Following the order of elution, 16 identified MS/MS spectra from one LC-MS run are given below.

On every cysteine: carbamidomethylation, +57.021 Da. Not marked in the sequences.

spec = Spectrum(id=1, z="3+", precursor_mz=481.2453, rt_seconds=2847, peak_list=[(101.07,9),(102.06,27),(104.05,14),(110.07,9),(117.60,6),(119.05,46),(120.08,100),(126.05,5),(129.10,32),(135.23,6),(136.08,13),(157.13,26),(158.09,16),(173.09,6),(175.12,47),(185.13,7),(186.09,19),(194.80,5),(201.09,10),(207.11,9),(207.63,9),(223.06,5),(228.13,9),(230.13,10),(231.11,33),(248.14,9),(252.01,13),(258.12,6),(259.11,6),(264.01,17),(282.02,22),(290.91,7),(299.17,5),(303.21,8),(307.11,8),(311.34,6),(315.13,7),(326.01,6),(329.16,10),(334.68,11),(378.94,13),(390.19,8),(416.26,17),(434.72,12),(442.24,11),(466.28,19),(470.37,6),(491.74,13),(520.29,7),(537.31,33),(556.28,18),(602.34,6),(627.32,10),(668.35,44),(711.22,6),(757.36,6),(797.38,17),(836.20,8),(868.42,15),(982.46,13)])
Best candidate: QFALNAEMAYKR (0.99)
Calculated monoisotopic mass: 1440.7184 Da | Share of listed intensity explained: 64% | Bond coverage: 8 of 11 | Species: Nitrospira moscoviensis | Residues the ladder does not order: Q1-L4
Peaks accounted for: 120.08 [F immonium], 175.12 [y1+], 668.35 [y5+], 537.31 [y4+], 102.06 [E immonium], 157.13 [internal-AL-CO], 186.09 [internal-NA], 466.28 [y3+], 556.28 [b5-H2O+], 797.38 [y6+], 158.09 [y1-NH3+], 868.42 [y7+], 104.05 [M immonium], 491.74 [y8++], 982.46 [y8+], 136.08 [Y immonium], 434.72 [y7++], 334.68 [y5++], 442.24 [b4-H2O+], 201.09 [internal-AE], 627.32 [b6-H2O+], 329.16 [b3-H2O+], 228.13 [internal-LN], 101.07 [a1+], 248.14 [a2+], 303.21 [y2+], 390.19 [y6-H2O++], 520.29 [y4-NH3+], 185.13 [internal-AL], 258.12 [b2-H2O+], 259.11 [b2-NH3+], 173.09 [internal-AE-CO], 299.17 [internal-ALN]

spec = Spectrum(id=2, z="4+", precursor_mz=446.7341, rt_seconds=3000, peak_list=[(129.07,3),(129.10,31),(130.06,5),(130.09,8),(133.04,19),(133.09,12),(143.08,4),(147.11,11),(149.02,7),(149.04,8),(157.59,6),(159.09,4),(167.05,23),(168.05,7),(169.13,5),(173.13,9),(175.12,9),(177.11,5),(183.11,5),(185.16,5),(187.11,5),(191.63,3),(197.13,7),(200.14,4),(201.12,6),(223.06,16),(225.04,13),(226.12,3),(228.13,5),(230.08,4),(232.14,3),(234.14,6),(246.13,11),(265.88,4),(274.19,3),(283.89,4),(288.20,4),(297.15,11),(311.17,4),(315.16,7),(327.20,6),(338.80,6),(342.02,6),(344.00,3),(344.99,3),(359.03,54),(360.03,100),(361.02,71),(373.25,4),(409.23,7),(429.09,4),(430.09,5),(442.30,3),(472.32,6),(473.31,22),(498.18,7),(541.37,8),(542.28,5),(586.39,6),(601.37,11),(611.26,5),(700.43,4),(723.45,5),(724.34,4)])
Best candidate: AGVSICIDNMHIPTKK (0.90)
Calculated monoisotopic mass: 1782.9121 Da | Share of listed intensity explained: 21% | Bond coverage: 8 of 15 | Species: Nitrospira moscoviensis | Residues the ladder does not order: A1-G2, I5-I7, D8-M10, P13-K15
Peaks accounted for: 129.10 [y1-H2O+], 473.31 [y4+], 133.04 [C(cam) immonium], 297.15 [b4-H2O+], 147.11 [y1+], 130.09 [y1-NH3+], 315.16 [b4+], 586.39 [y5+], 228.13 [b3+], 723.45 [y6+], 542.28 [y9++], 200.14 [a3+], 129.07 [b2+]

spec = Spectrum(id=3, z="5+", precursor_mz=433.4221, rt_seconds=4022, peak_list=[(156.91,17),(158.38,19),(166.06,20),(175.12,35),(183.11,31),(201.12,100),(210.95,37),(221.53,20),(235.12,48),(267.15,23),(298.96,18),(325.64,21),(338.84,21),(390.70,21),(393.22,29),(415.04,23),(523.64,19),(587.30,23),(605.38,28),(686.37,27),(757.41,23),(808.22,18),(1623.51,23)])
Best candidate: DLFFPHVGLENHAVGHAFR (0.90)
Calculated monoisotopic mass: 2162.0810 Da | Share of listed intensity explained: 37% | Bond coverage: 5 of 18 | Species: Nitrospira moscoviensis | Residues the ladder does not order: D1-H12, G15-H16, A17-F18
Peaks accounted for: 201.12 [a2+], 175.12 [y1+], 393.22 [y3+], 686.37 [y6+], 757.41 [y7+], 587.30 [y5+]

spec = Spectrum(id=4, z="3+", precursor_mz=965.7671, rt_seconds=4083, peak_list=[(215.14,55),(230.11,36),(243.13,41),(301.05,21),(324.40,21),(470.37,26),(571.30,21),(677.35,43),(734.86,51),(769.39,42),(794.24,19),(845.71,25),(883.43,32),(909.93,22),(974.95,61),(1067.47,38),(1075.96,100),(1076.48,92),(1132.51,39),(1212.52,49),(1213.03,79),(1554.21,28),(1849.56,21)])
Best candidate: LETQCISDMFSDDRNTVNPTPNGQR (0.90)
Calculated monoisotopic mass: 2894.2923 Da | Share of listed intensity explained: 71% | Bond coverage: 10 of 24 | Species: Nitrospira moscoviensis | Residues the ladder does not order: L1-E2, T3-Q4, S7-D8, M9-D12, R14-V17, P19-T20, P21-R25
Peaks accounted for: 1075.96 [y19++], 1213.03 [y21++ isotope], 974.95 [y17++], 215.14 [a2+], 734.86 [y13++], 1212.52 [y21++], 677.35 [y12++], 769.39 [y7+], 243.13 [b2+], 1132.51 [y20++], 1067.47 [y19-NH3++], 230.11 [internal-TQ], 883.43 [y8+], 571.30 [y5+]

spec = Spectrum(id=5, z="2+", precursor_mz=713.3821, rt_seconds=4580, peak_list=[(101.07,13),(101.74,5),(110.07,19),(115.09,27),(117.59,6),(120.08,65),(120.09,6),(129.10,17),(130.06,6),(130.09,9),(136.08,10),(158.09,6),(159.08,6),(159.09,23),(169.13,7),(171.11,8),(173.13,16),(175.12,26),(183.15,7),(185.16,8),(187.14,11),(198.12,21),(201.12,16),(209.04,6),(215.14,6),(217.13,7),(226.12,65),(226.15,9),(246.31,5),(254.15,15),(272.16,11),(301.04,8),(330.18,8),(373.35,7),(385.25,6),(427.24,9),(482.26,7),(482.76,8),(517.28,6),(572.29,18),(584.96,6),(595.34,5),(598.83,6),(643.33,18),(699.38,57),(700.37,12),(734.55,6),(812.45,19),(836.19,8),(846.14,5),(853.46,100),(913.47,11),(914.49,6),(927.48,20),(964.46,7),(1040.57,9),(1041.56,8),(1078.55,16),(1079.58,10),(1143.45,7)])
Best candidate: LSFPQPIAPGGWR (0.90)
Calculated monoisotopic mass: 1424.7565 Da | Share of listed intensity explained: 45% | Bond coverage: 5 of 12 | Species: Nitrospira moscoviensis | Residues the ladder does not order: L1-S2, F3-Q5, P6-I7, P9-W12
Peaks accounted for: 853.46 [y8+], 226.12 [internal-APG], 120.08 [F immonium], 175.12 [y1+], 159.09 [W immonium], 572.29 [y5+], 643.33 [y6+], 173.13 [a2+], 201.12 [b2+], 101.07 [Q immonium], 427.24 [y8++], 482.76 [y9-NH3++], 330.18 [b3-H2O+], 158.09 [y1-NH3+]

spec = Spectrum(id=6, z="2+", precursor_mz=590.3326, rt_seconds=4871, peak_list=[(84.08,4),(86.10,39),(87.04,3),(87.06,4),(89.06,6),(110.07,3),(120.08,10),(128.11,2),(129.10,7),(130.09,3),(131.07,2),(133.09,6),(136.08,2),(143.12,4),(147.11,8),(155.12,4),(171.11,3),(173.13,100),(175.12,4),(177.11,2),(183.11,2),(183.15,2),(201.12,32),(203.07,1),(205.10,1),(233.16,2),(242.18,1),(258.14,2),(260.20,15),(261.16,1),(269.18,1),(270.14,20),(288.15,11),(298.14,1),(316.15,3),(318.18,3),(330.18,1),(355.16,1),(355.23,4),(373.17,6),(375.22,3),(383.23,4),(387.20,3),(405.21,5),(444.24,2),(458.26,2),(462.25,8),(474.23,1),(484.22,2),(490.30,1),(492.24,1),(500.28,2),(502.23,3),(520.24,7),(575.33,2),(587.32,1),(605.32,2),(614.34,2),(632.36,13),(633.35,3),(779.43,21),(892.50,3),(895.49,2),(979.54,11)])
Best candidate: SLSIFGLSDIK (0.99)
Calculated monoisotopic mass: 1178.6547 Da | Share of listed intensity explained: 82% | Bond coverage: 9 of 10 | Species: Nitrospira moscoviensis | Residues the ladder does not order: S1-L2
Peaks accounted for: 173.13 [a2+], 86.10 [L/I immonium], 201.12 [b2+], 779.43 [y7+], 270.14 [b3-H2O+], 260.20 [y2+], 632.36 [y6+], 979.54 [y9+], 288.15 [b3+], 120.08 [F immonium], 147.11 [y1+], 462.25 [y4+], 129.10 [y1-H2O+], 373.17 [internal-GLSD], 405.21 [internal-SIFG], 143.12 [internal-GL-CO], 84.08 [K-NH3 immonium], 383.23 [b4-H2O+], 171.11 [internal-GL], 130.09 [y1-NH3+], 375.22 [y3+], 318.18 [internal-IFG], 316.15 [internal-LSD], 258.14 [internal-GLS], 605.32 [b6+], 575.33 [y5+], 183.11 [b2-H2O+], 444.24 [y4-H2O+], 233.16 [internal-IF-CO], 261.16 [internal-IF], 203.07 [internal-SD], 242.18 [y2-H2O+], 205.10 [internal-FG], 587.32 [b6-H2O+], 298.14 [internal-LSD-H2O]

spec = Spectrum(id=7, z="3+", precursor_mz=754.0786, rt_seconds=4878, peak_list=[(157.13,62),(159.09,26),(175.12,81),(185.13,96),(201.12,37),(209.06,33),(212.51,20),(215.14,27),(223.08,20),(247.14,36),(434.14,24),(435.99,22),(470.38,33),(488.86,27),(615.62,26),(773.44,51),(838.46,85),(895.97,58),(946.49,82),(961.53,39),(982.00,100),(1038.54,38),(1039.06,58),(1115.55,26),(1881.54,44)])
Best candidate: LAIATDMGELKRPFAGIMAVR (0.90)
Calculated monoisotopic mass: 2259.2232 Da | Share of listed intensity explained: 56% | Bond coverage: 7 of 20 | Species: Nitrospira moscoviensis | Residues the ladder does not order: L1-A2, M7-R12, P13-V20
Peaks accounted for: 982.00 [y18++], 185.13 [b2+], 838.46 [y15++], 946.49 [y17++], 175.12 [y1+], 157.13 [a2+], 895.97 [y16++], 961.53 [y9+], 1038.54 [y19++]

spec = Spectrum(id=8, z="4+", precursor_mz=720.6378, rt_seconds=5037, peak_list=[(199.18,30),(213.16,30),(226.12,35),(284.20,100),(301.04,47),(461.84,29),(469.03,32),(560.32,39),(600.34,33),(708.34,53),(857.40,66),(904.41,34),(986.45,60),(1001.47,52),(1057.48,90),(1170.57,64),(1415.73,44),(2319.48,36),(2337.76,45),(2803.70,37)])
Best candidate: IAVIAVDKTGVLANVSSAIAECHANISR (0.90)
Calculated monoisotopic mass: 2878.5335 Da | Share of listed intensity explained: 53% | Bond coverage: 7 of 27 | Species: Nitrospira moscoviensis | Residues the ladder does not order: I1-V3, I4-V15, S16-A18, C22-H23, A24-R28
Peaks accounted for: 284.20 [b3+], 1057.48 [y9+], 857.40 [y7+], 1170.57 [y10+], 986.45 [y8+], 708.34 [y13++], 560.32 [y5+], 213.16 [internal-VI]

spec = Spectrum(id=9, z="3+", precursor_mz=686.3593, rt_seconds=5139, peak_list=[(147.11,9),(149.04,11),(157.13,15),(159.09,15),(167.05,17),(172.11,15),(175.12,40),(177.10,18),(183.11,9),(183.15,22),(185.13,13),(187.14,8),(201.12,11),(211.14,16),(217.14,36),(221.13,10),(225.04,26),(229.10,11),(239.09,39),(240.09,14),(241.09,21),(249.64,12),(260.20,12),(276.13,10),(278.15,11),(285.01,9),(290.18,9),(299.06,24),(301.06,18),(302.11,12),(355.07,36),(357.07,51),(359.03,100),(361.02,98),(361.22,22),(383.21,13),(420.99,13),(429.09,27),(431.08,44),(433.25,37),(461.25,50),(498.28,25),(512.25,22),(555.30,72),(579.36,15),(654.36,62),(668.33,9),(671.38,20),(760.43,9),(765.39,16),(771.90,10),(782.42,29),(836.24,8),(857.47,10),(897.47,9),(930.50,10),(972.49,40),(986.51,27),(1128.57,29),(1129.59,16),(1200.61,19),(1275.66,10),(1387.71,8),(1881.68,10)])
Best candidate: [-17.0265]-QVLHPLWDVGFQVGHSVR (0.99)
Calculated monoisotopic mass: 2056.0643 Da | Share of listed intensity explained: 41% | Bond coverage: 12 of 17 | Species: Nitrospira moscoviensis | Residues the ladder does not order: Q1-H4, P5-L6, S16-V17
Peaks accounted for: 555.30 [y5+], 654.36 [y6+], 461.25 [b4+], 972.49 [b8+], 175.12 [y1+], 433.25 [a4+], 1128.57 [b10+], 782.42 [y7+], 986.51 [y9+], 498.28 [y4+], 512.25 [internal-PLWD], 361.22 [y3+], 671.38 [b6+], 1200.61 [y11+], 765.39 [y7-NH3+], 159.09 [W immonium], 383.21 [y7-NH3++], 249.64 [y4++], 278.15 [y5++], 1275.66 [b11+], 857.47 [b7+], 668.33 [internal-PLWDVG], 183.11 [a2+]

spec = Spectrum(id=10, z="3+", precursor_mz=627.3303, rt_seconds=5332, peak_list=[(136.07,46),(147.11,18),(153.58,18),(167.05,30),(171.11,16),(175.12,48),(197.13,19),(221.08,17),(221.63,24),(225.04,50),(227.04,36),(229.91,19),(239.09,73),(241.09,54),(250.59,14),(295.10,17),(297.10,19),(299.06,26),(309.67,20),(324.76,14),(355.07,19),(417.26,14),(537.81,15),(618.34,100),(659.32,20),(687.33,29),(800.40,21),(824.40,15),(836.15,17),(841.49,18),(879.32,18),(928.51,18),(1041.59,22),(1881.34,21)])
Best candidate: RPDNGFLTTFLPFQAR (0.90)
Calculated monoisotopic mass: 1878.9741 Da | Share of listed intensity explained: 26% | Bond coverage: 4 of 15 | Species: Nitrospira moscoviensis | Residues the ladder does not order: R1-F6, T8-L11, P12-A15
Peaks accounted for: 618.34 [y5+], 175.12 [y1+], 687.33 [b6+], 800.40 [b7+], 309.67 [y5++], 659.32 [a6+]

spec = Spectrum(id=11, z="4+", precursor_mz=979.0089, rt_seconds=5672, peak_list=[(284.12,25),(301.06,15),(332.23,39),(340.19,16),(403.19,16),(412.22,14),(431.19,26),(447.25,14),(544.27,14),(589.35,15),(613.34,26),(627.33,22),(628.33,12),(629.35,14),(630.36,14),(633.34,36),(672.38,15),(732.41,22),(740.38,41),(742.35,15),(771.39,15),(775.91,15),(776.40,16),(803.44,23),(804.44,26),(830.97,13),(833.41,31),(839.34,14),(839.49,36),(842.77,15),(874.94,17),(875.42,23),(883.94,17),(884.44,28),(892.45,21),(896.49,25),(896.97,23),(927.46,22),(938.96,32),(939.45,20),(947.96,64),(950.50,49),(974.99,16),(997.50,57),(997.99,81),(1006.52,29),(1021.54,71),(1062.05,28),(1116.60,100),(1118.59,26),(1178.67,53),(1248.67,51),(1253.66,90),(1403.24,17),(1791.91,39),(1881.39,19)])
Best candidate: VVFSRPLTTDHPEADTQVKPGEFINIAFAVWDGKK (0.99)
Calculated monoisotopic mass: 3912.0210 Da | Share of listed intensity explained: 61% | Bond coverage: 18 of 34 | Species: Nitrospira moscoviensis | Residues the ladder does not order: V1-R5, P6-D10, P12-E13, P20-I24, N25-I26, G33-K35
Peaks accounted for: 1116.60 [b10+], 1253.66 [b11+], 1021.54 [y9+], 947.96 [b17++], 997.50 [b18++], 1248.67 [y11+], 950.50 [y8+], 740.38 [b13++], 332.23 [y3+], 633.34 [y5+], 938.96 [b17-H2O++], 833.41 [b15++], 884.44 [b16++ isotope], 431.19 [internal-PGEF], 284.12 [internal-PGE], 896.49 [y16++], 875.42 [b16-NH3++], 803.44 [y7+], 627.33 [b11++], 732.41 [y6+], 939.45 [b17-NH3++], 883.94 [b16++], 874.94 [b16-H2O++], 775.91 [b14++], 589.35 [b5+], 672.38 [y12-H2O++], 544.27 [internal-PGEFI], 412.22 [internal-KPGE], 447.25 [y4+]

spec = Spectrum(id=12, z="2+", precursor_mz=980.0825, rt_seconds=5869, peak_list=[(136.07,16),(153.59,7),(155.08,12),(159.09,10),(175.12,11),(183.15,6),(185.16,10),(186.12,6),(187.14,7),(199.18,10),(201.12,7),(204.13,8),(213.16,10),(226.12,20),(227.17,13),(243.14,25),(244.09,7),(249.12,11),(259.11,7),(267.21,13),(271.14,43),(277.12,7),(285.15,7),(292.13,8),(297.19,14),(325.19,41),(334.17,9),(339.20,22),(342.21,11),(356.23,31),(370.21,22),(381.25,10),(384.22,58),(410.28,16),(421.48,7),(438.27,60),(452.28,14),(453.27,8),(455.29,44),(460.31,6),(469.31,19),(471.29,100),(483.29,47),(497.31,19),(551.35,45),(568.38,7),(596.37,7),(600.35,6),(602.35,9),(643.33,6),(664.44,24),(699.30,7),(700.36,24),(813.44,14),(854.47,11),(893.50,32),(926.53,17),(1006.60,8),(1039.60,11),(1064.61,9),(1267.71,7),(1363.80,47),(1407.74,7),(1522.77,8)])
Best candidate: VLGGGVIPGAVILIGGDPGIGK (0.99)
Calculated monoisotopic mass: 1958.1564 Da | Share of listed intensity explained: 60% | Bond coverage: 11 of 21 | Species: Nitrospira moscoviensis | Residues the ladder does not order: V1-L2, P8-V11, G16-D17, P18-I20, G21-K22
Peaks accounted for: 471.29 [y5+], 438.27 [internal-PGAVI], 384.22 [b5+], 483.29 [b6+], 1363.80 [y15+], 551.35 [internal-PGAVIL], 455.29 [a6+], 271.14 [internal-GGGV], 325.19 [internal-PGAV], 356.23 [y4-H2O+], 700.36 [y8+], 339.20 [internal-IPGA], 226.12 [internal-PGA], 926.53 [y10+], 813.44 [y9+], 1039.60 [y11+], 185.16 [a2+], 213.16 [b2+], 204.13 [y2+], 596.37 [b7+], 568.38 [a7+], 285.15 [internal-LGGG], 643.33 [y7+], 186.12 [y2-H2O+]

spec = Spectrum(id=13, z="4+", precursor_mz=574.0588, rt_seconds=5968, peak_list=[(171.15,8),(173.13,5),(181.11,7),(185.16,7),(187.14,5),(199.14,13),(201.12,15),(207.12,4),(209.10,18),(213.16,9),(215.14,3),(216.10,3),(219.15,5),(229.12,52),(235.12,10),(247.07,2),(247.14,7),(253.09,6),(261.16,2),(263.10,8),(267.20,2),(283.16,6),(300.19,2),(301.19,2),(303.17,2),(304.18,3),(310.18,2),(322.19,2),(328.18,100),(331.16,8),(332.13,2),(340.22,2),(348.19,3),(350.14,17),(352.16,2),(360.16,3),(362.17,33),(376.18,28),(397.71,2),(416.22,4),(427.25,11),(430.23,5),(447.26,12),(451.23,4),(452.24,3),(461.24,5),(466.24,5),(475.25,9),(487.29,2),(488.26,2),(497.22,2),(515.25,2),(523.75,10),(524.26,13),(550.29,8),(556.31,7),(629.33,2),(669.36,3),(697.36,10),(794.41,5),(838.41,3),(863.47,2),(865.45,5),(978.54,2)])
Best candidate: SLNTNVITLMDLLATHPSAGPK (0.90)
Calculated monoisotopic mass: 2292.2148 Da | Share of listed intensity explained: 9% | Bond coverage: 8 of 21 | Species: Nitrospira moscoviensis | Residues the ladder does not order: S1-L2, N3-T4, N5-V6, I7-L12, T15-H16, P17-A19, G20-K22
Peaks accounted for: 201.12 [b2+], 556.31 [y6+], 865.45 [y9+], 794.41 [y8+], 173.13 [a2+], 416.22 [b4+], 629.33 [b6+], 978.54 [y10+], 301.19 [y3+], 397.71 [y8++]

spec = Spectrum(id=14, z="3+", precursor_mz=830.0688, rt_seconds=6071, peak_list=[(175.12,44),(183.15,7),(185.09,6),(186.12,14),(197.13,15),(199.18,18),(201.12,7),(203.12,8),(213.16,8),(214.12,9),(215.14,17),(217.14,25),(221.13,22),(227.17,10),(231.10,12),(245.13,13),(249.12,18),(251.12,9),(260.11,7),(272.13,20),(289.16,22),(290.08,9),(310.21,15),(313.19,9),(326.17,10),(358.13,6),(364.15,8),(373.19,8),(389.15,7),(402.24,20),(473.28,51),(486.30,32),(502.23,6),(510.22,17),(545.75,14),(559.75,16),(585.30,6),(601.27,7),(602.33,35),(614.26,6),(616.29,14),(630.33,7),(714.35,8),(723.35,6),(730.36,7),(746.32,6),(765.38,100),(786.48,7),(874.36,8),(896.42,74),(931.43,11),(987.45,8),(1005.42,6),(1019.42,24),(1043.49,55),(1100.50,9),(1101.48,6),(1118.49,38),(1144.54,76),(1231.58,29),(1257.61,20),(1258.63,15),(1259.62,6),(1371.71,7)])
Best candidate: LMQNDKCEVLITFMYEAINR (0.99)
Calculated monoisotopic mass: 2487.1960 Da | Share of listed intensity explained: 75% | Bond coverage: 14 of 19 | Species: Nitrospira moscoviensis | Residues the ladder does not order: L1-M2, N4-K6, C7-E8, Y15-E16
Peaks accounted for: 765.38 [y6+], 1144.54 [y9+], 896.42 [y7+], 1043.49 [y8+], 473.28 [y4+], 175.12 [y1+], 1118.49 [b9+], 1231.58 [b10+], 217.14 [a2+], 1019.42 [b8+], 289.16 [y2+], 221.13 [internal-TF-CO], 1257.61 [y10+], 402.24 [y3+], 272.13 [y2-NH3+], 249.12 [internal-TF], 199.18 [internal-LI-CO], 215.14 [internal-IT], 510.22 [b8++], 559.75 [b9++], 197.13 [internal-IT-H2O], 616.29 [b10++], 245.13 [b2+], 227.17 [internal-LI], 290.08 [internal-CE], 373.19 [b3+], 213.16 [internal-VL], 364.15 [internal-YEA], 714.35 [b12-H2O++], 730.36 [b6+], 389.15 [internal-CEV], 260.11 [internal-MQ], 723.35 [b12++], 358.13 [internal-QND], 502.23 [internal-CEVL], 585.30 [y5-NH3+], 1101.48 [b9-NH3+]

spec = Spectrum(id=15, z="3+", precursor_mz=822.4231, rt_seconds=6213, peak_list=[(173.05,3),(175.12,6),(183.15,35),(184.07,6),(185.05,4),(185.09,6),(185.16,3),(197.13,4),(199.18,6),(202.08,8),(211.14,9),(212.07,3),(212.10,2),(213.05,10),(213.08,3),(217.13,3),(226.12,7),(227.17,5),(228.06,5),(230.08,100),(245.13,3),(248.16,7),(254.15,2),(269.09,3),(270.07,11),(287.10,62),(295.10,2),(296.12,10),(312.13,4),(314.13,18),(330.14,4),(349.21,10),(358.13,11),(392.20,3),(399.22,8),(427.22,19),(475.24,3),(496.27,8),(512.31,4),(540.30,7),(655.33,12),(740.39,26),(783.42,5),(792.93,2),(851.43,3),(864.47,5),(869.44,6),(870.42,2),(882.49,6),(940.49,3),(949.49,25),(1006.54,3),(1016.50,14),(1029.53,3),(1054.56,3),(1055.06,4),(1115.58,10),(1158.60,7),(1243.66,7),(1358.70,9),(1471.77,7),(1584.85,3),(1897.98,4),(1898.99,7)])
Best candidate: NDGAPIPSEILDKVFEPFFTTK (0.99)
Calculated monoisotopic mass: 2464.2526 Da | Share of listed intensity explained: 85% | Bond coverage: 15 of 21 | Species: Nitrospira moscoviensis | Residues the ladder does not order: N1-D2, P5-I6, P7-E9, P17-F18, T21-K22
Peaks accounted for: 230.08 [b2+], 287.10 [b3+], 183.15 [internal-PI-CO], 740.39 [y6+], 949.49 [y16++], 427.22 [internal-IPSE], 314.13 [internal-PSE], 1016.50 [y8+], 655.33 [internal-PSEILD], 270.07 [b3-NH3+], 358.13 [b4+], 349.21 [y3+], 296.12 [internal-PSE-H2O], 213.05 [b2-NH3+], 1115.58 [y9+], 1358.70 [y11+], 211.14 [internal-PI], 202.08 [a2+], 496.27 [y4+], 1243.66 [y10+], 1471.77 [y12+], 226.12 [internal-GAP], 540.30 [internal-PSEIL], 1898.99 [y16+ isotope], 248.16 [y2+], 185.09 [internal-PS], 869.44 [y7+], 199.18 [internal-IL-CO], 227.17 [internal-IL], 1055.06 [y18++ isotope], 330.14 [a4+], 1897.98 [y16+], 173.05 [internal-DG], 245.13 [internal-PF], 851.43 [y7-H2O+], 1584.85 [y13+], 1054.56 [y18++], 940.49 [y16-H2O++], 212.07 [b2-H2O+], 217.13 [internal-PF-CO], 269.09 [b3-H2O+], 392.20 [internal-PFF], 792.93 [y13++]

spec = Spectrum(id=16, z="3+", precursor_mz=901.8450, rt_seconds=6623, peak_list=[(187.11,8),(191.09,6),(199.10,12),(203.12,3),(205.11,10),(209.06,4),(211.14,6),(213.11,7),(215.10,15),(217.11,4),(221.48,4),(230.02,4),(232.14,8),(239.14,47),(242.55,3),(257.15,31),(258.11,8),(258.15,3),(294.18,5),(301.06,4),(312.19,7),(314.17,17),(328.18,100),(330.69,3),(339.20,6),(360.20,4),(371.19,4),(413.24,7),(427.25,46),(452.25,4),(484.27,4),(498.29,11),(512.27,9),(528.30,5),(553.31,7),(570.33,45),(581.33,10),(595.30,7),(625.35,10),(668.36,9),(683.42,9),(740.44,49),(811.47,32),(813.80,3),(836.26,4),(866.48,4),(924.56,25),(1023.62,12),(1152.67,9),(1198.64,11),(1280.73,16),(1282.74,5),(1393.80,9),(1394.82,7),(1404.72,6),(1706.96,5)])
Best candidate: [+42.0106]-TLAVATSPLTAELIQEVIAGLPIQGR (0.99)
Calculated monoisotopic mass: 2702.5218 Da | Share of listed intensity explained: 79% | Bond coverage: 16 of 25 | Species: Nitrospira moscoviensis | Residues the ladder does not order: T1-L2, T6-T10, A11-L13, P22-I23, G25-R26
Peaks accounted for: 328.18 [b3+], 740.44 [y7+], 239.14 [b2-H2O+], 427.25 [b4+], 570.33 [y5+], 811.47 [y8+], 257.15 [b2+], 924.56 [y9+], 314.17 [internal-AEL], 1280.73 [y12+], 1023.62 [y10+], 498.29 [b5+], 625.35 [internal-PLTAEL], 581.33 [b6-H2O+], 512.27 [internal-PLTAE], 1393.80 [y13+], 1152.67 [y11+], 668.36 [b7-H2O+], 683.42 [y6+], 232.14 [y2+], 258.11 [internal-QE], 312.19 [internal-PLT], 413.24 [internal-EVIA], 553.31 [y5-NH3+], 339.20 [internal-PIQ], 211.14 [internal-PL], 1706.96 [y16+], 484.27 [internal-ELIQ], 371.19 [internal-IQE], 360.20 [y3+]

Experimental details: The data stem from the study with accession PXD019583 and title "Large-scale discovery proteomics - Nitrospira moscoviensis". Source organism: Nitrospira moscoviensis. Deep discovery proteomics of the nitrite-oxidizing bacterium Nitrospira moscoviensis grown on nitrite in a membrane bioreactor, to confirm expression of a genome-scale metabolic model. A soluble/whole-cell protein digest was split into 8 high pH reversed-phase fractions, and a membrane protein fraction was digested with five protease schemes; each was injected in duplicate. Recorded for this sample: run type: fraction series; strain: M-1; genome: NZ_CP011801.1; material: cells; medium: NOB mineral salts medium with nitrite; setting: membrane bioreactor, steady state; extract: soluble protein fraction, high pH reversed-phase fractionated; fraction: high pH fraction 8. Protein cleavage by trypsin. The mass spectrometer used for acquisition was Q Exactive.